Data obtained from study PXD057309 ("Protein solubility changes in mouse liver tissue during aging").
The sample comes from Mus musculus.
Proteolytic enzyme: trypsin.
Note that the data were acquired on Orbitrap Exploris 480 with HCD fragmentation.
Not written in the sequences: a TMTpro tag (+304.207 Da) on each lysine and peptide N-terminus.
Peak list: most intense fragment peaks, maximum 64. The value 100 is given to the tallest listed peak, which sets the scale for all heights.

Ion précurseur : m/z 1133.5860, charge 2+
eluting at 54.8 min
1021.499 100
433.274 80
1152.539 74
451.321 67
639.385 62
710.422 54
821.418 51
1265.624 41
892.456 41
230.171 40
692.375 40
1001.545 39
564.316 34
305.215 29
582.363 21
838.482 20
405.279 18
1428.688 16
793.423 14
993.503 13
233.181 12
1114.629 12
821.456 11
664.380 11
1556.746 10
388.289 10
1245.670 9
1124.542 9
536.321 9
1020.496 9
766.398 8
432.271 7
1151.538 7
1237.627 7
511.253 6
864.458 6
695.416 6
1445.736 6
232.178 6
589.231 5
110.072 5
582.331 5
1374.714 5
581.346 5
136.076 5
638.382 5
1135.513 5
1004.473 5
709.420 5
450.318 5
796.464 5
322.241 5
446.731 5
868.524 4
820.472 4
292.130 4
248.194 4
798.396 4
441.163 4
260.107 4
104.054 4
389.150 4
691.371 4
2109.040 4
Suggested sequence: QMQEAEMIYQAGMK, near certain, 99%
Mods: only the fixed ones; Calculated monoisotopic mass: 2265.1453 Da; Error: +5.4 ppm; Explained intensity: 83%; Bonds covered: 13 of 13; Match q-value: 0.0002; Species: Mus musculus; Precursor neutral mass: 2265.157 Da; Residues whose order the peaks leave open: none
Peak identities:
immonium M: 104.054
immonium Y: 136.076
int MQ: 260.107
int YQ: 292.130
intact tag: 305.215
int MQE: 389.150
a1: 405.279
b1: 433.274
y1: 451.321
a2: 536.321
b2: 564.316
y2: 582.363
y3: 639.385
a3: 664.380
b3: 692.375
y4: 710.422
a4: 793.423
b4: 821.418
y5-17: 821.456
y5: 838.482
a5: 864.458
b5: 892.456
a6: 993.503
y6: 1001.545
b6-17: 1004.473
b6: 1021.499
y7: 1114.629
a7: 1124.542
b7-17: 1135.513
b7: 1152.539
a8: 1237.627
y8: 1245.670
b8: 1265.624
y9: 1374.714
b9: 1428.688
b10: 1556.746